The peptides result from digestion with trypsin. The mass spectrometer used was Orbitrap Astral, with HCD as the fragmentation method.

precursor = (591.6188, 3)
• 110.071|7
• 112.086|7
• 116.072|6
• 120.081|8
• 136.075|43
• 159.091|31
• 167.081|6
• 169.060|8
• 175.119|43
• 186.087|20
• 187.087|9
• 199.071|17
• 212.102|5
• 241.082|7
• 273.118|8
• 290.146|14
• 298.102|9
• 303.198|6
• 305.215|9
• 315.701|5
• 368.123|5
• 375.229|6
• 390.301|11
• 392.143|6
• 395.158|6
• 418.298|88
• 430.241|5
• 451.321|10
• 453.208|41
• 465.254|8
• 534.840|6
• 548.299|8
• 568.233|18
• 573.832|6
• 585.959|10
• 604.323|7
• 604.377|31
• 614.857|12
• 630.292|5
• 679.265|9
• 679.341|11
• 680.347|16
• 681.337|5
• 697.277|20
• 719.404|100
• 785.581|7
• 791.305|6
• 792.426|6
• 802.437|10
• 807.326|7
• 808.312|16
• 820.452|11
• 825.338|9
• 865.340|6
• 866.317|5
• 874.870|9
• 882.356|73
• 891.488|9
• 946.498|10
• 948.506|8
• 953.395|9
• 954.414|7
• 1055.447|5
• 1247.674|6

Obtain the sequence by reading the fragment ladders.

The precursor is at m/z 591.6188, its charge is 3+, and its neutral mass is 1771.835 Da.

The y ladder begins at 19.018 (water plus a proton) and is read from the C-terminus:
y1 175.119: +156.101 = R
y2 290.146: +115.027 = D
y3 453.208: +163.062 = Y
y4 568.233: +115.025 = D
y5 697.277: +129.044 = E
y6 825.338: +128.061 = Q
y7 882.356: +57.018 = G
y8 953.395: +71.039 = A
From: last y ion; to: whole peptide (MH+); difference: 819.45 = a stretch of undetermined residues

The b ions, taken from the N-terminus, build up from a proton (1.007):
b1 418.298: +417.291 = L/I with the terminal +304.21
b2 604.377: +186.079 = W
b3 719.404: +115.027 = D
b4 820.452: +101.048 = T
b5 891.488: +71.036 = A
b6 948.506: +57.018 = G

The peptide matched here is [+304.2071]-LWDTAGQEDYDR; its mass is calculated as 1771.834 Da. The masses do not tell L from I, so that choice is not read from the ladders.

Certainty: 99%
Peak identities: 175.119 -> y1+ | 290.146 -> y2+ | 453.208 -> y3+ | 568.233 -> y4+ | 697.277 -> y5+ | 825.338 -> y6+ | 882.356 -> y7+ | 953.395 -> y8+ | 418.298 -> b1+ | 604.377 -> b2+ | 719.404 -> b3+ | 820.452 -> b4+ | 891.488 -> b5+ | 948.506 -> b6+ | 273.118 -> y2-NH3+ | 679.265 -> y5-H2O+ | 807.326 -> y6-H2O+ | 808.312 -> y6-NH3+ | 802.437 -> b4-H2O+ | 390.301 -> a1+ | 186.087 -> internal GQ | 112.086 -> imm. R-NH3 | 136.075 -> imm. Y | 159.091 -> imm. W | 305.215 -> intact tag